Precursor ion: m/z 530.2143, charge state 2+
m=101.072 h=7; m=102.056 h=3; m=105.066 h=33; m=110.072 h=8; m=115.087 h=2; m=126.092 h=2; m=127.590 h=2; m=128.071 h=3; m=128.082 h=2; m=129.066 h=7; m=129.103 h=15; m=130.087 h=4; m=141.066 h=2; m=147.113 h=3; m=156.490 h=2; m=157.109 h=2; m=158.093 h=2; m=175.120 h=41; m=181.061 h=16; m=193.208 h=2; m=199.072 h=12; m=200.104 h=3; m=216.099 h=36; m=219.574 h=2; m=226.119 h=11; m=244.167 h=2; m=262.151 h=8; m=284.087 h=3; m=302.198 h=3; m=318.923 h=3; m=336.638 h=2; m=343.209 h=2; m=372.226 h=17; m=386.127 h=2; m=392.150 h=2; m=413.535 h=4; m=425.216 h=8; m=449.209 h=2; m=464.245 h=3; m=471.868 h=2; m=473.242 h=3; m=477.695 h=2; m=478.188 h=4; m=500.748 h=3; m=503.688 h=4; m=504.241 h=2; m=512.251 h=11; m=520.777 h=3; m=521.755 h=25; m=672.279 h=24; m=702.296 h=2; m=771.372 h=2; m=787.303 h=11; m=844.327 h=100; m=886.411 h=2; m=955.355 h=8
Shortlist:
- SQGDC(+57.02)SYSR	very high
Modifications: carbamidomethylation on C5; Formula: C40H62N14O18S; Theoretical neutral mass: 1058.4087 Da; Mass error: +5.0 ppm; Bond coverage: 7 of 8; Protein: DnaJ homolog subfamily C member 30, mitochondrial (DNAJC30, Q96LL9); Residues: 39-47; Protein's organism: Homo sapiens; Measured neutral mass: 1058.414 Da; Order not fixed by the main ion series: S1-Q2
Peak identities:
  175.12 y1
  262.15 y2
  425.22 y3
  512.25 y4
  672.28 y5
  787.30 y6
  844.33 y7
  216.10 b2
  157.11 y1-H2O
  158.09 y1-NH3
  955.36 y8-NH3
  477.70 y8-H2O(2+)
  478.19 y8-NH3(2+)
  199.07 b2-NH3
  101.07 immonium Q

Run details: Material from Homo sapiens was analysed. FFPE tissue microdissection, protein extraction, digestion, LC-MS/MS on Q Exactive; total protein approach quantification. Method used for fragmentation: HCD.